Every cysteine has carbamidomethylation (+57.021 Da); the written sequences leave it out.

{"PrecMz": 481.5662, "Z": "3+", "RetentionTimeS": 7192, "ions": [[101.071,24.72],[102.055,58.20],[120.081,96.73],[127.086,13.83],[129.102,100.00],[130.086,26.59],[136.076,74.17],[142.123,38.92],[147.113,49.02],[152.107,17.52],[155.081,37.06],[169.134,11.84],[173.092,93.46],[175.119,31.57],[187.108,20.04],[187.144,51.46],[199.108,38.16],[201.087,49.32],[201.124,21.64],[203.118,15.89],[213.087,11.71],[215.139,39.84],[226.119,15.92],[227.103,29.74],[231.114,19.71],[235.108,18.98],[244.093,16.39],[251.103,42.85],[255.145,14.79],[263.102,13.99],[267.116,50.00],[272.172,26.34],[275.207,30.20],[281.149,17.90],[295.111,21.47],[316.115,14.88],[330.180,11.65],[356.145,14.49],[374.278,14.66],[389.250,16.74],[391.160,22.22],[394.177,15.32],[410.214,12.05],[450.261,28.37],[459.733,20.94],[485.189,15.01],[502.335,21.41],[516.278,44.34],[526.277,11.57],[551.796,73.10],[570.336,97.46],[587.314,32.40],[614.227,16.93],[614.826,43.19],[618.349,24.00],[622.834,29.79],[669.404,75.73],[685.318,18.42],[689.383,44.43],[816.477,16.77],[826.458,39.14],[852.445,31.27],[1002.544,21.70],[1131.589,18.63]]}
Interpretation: AEFDQYAEDVKK
Match probability: 0.99
PTMs: none
Elemental formula: C64H95N15O23
Calculated monoisotopic mass: 1441.6725 Da
Cleavages seen: 7 of 11
Protein match: Acbd7 protein (acbd7, Q4V8S5)
Taxon: Danio rerio
Fragment annotation:
101.071 immonium Q
102.055 immonium E
120.081 immonium F
129.102 y1-H2O
130.086 y1-NH3
136.076 immonium Y
147.113 y1
173.092 a2
201.087 b2
275.207 y2
316.115 internal-AED
374.278 y3
391.160 internal-FDQ
618.349 y5
689.383 y6
852.445 y7
Probable second peptide in the scan: LTPEEEEILNKK (3+, m/z 481.60): b2 215.139, y3 389.250, y4 502.335, y8 1002.544, y9 1131.589

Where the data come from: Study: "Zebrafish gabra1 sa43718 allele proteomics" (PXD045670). The sample comes from Danio rerio. The peptides result from digestion with trypsin. Acquisition was done on Q Exactive.